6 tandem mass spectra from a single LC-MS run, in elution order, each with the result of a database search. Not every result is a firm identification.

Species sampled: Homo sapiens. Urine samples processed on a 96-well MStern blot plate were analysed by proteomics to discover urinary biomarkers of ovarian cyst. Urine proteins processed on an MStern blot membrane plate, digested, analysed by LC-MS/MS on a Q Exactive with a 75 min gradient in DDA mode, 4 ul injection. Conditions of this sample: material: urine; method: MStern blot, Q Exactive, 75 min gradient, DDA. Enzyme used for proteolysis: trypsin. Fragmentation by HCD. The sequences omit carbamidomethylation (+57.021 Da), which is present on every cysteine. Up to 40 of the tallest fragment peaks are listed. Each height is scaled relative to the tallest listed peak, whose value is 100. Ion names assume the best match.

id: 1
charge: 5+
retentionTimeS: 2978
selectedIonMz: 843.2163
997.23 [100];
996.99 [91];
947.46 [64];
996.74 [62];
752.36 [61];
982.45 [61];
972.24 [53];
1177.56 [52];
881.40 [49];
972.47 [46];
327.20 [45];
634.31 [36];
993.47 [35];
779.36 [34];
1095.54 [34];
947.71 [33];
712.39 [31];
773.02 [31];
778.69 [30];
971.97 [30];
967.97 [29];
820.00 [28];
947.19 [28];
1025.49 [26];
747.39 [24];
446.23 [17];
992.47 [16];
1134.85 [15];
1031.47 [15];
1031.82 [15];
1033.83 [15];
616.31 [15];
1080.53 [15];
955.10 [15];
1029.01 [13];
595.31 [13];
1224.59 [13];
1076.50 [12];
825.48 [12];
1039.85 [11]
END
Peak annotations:
y6	752.36
y7 +E	881.40
y8 +T	982.45
y9 +L	1095.54
y10 +E	1224.59
y26^3	1031.47
y28^3 +YF	1134.85
y29^3 +K	1177.56
b3 +VQV	327.20
b27^3	1039.85
Candidates, best first: {"VQVVAGKKYFIDFVARETTCSKESN[+0.9840]EELTESCETKK": "toss-up", "VQVVAGKKYFIDFVARETTCSKESNEELTESCETKK picked at isotope +1": "long shot"}
Either deamidation, or the instrument picked a heavier isotope.

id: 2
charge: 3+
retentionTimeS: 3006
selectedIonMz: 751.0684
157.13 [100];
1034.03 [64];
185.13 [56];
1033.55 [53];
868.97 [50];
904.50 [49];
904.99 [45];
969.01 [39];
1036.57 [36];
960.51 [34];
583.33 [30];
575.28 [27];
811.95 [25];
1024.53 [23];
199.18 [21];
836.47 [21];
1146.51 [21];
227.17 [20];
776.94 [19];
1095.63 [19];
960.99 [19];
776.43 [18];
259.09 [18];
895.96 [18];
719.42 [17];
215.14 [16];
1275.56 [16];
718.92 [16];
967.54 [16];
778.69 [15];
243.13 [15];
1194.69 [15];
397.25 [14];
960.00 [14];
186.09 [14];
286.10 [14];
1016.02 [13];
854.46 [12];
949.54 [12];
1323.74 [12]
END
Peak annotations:
y3 +HLK	397.25
y4 +W	583.33
y6 +RD	854.46
y7 +I	967.54
y8 +K	1095.63
y9 +V	1194.69
y10 +E	1323.74
y11^2 +L	718.92
y12^2 +D	776.43
y13^2 +A	811.95
y14^2 +N	868.97
y15^2 +A	904.50
y16^2 +E	969.01
y17^2 +E	1033.55
b2 +AL	185.13
y7-18	949.54
y16-18^2	960.00
y16-17^2	960.51
y17-18^2	1024.53
a2	157.13
int(AN)	186.09
int(LE-28)	215.14
int(LE)	243.13
int(EE)	259.09
y11^2 13C	719.42
y12^2 13C	776.94
Candidates, best first: {"ALEEANADLEVKIRDWHLK picked at isotope +1": "very likely"}

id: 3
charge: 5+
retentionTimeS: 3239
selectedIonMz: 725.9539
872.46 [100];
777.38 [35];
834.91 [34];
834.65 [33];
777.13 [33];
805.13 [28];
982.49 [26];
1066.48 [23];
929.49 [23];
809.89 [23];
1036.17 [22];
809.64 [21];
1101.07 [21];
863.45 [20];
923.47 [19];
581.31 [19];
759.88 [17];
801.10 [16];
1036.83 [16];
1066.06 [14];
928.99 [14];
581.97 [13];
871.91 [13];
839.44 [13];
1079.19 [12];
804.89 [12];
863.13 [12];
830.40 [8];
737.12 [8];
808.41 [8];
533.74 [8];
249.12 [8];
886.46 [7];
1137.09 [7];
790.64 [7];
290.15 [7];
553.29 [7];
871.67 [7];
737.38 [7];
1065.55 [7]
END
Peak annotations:
y11^2	581.31
y14^2 +LDE	759.88
y16^2 +PK	872.46
y16^3	581.97
y17^2 +L	928.99
y19^2 +CL	1065.55
y20^2 +A	1101.07
y25^3	886.46
y27^3 +CQ	982.49
b3 +AAF	290.15
y16-18^2	863.45
y17^2 13C	929.49
y19^2 13C	1066.06
Candidates, best first: {"AAFTECCQAADKAACLLPKLDELRDEGKASSAK picked at isotope +1": "likely", "AAFTECCQ[+0.9840]AADKAACLLPKLDELRDEGKASSAK": "long shot"}
Either deamidation, or the instrument picked a heavier isotope.

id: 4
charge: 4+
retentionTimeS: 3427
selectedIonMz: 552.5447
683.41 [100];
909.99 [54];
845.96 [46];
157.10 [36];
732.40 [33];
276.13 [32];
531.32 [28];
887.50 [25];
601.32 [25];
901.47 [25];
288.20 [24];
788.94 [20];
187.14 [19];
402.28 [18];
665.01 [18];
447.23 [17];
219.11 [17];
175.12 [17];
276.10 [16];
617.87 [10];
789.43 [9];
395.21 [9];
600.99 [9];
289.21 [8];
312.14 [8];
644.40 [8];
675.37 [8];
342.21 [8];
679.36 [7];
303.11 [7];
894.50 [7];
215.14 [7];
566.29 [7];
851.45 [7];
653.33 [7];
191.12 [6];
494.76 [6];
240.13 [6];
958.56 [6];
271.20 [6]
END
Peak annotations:
y1 +R	175.12
y3 +KV	402.28
y4 +E	531.32
y5 +L	644.40
y7 +SY	894.50
y10^2 +RLA	617.87
y11^2 +D	675.37
y12^2 +N	732.40
y13^2 +L	788.94
y14^2 +N	845.96
y15^2 +Q	909.99
b1 +[+43.0058]-I	157.10
y15-17^2	901.47
b2-18	240.13
Candidates, best first: {"[+43.0058]-ITMQNLNDRLASYLEKVR": "near certain"}

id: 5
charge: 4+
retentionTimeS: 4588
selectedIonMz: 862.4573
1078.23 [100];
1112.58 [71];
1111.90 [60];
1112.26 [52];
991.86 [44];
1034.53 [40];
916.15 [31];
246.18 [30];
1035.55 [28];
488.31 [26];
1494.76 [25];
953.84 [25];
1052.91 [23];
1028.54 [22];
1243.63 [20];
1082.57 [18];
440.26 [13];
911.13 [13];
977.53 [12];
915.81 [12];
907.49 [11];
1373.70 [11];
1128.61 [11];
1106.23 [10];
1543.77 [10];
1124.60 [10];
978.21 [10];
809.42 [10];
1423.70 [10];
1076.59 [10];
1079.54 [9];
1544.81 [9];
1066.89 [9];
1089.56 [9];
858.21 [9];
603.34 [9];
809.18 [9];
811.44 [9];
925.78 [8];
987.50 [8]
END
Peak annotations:
y2 +VK	246.18
y4 +LE	488.31
y5 +D	603.34
y16^2	907.49
y20^2	1124.60
y24^2	1373.70
y24^3	916.15
y25^3 +L	953.84
y26^3 +N	991.86
y27^3 +Q	1034.53
y28^3 +M	1078.23
y29^3 +T	1111.90
parent-17^4	858.21
Candidates, best first: {"ITMQNLNDRLASYLEKVRALEEANADLEVK": "very likely"}

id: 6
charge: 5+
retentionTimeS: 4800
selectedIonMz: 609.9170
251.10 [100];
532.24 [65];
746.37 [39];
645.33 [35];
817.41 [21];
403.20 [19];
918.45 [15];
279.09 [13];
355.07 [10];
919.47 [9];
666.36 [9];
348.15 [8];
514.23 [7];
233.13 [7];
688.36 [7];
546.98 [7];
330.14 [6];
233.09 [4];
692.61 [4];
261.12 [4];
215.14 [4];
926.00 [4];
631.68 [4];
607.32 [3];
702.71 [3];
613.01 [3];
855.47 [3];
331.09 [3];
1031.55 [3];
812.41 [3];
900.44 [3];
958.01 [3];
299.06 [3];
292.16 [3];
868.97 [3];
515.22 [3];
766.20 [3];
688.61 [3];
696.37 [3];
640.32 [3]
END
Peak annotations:
y3 +NNR	403.20
y4 +E	532.24
y5 +I	645.33
y6 +T	746.37
y7 +A	817.41
y8 +T	918.45
y9 +L	1031.55
y16^2	958.01
b2 +DY	279.09
y4-18	514.23
y4-17	515.22
y8-18	900.44
a2	251.10
int(TI)	215.14
int(PY-28)	233.13
int(PY)	261.12
int(YK)	292.16
int(YSP-18)	330.14
int(YSP)	348.15
Candidates, best first: {"DYSPYYKTIEELRDKILTATIENNR": "very likely"}